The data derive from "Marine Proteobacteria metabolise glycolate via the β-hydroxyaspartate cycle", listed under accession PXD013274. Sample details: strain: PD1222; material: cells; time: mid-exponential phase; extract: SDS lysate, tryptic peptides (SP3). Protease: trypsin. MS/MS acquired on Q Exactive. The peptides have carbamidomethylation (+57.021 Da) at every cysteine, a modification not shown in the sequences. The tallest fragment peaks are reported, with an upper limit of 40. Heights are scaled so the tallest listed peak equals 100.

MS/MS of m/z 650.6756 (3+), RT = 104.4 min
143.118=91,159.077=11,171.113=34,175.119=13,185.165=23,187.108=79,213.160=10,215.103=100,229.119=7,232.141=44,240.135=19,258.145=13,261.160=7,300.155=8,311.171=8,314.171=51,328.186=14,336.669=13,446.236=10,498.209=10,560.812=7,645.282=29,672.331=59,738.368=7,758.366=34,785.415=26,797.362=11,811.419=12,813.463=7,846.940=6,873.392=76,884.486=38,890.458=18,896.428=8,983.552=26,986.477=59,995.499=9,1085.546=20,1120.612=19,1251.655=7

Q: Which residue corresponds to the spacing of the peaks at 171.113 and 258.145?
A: Here the gap is 87.032, a match for serine (S) with its residue mass of 87.032.

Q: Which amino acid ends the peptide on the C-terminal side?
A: Arginine, symbol R.

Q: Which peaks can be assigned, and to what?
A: {"175.119": "y_1 +R", "232.141": "y_2 +G", "446.236": "y_4 +VD", "672.331": "y_6 +PE", "336.669": "y_6²⁺", "785.415": "y_7 +L", "884.486": "y_8 +V", "983.552": "y_9 +V", "1120.612": "y_10 +H", "560.812": "y_10²⁺", "1251.655": "y_11 +M", "811.419": "y_15²⁺", "846.940": "y_16²⁺ +A", "890.458": "y_17²⁺ +S", "171.113": "b_2 +GL", "258.145": "b_3 +S", "240.135": "b_3-H2O", "311.171": "b_4-H2O", "143.118": "a_2", "159.077": "SA internal", "185.165": "VL-CO internal", "213.160": "VL internal", "229.119": "DL internal", "300.155": "ADL internal"}

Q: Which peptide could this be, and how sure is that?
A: GLSAADLAMHVVLPEVDGR (firm, 99%)
Apparently also in the isolation window: DVVIDIFCYR/2 at m/z 650.32, with b_2 215.103, b_3 314.171, y_4 645.282, y_5 758.366, y_6 873.392, y_7 986.477, y_8 1085.546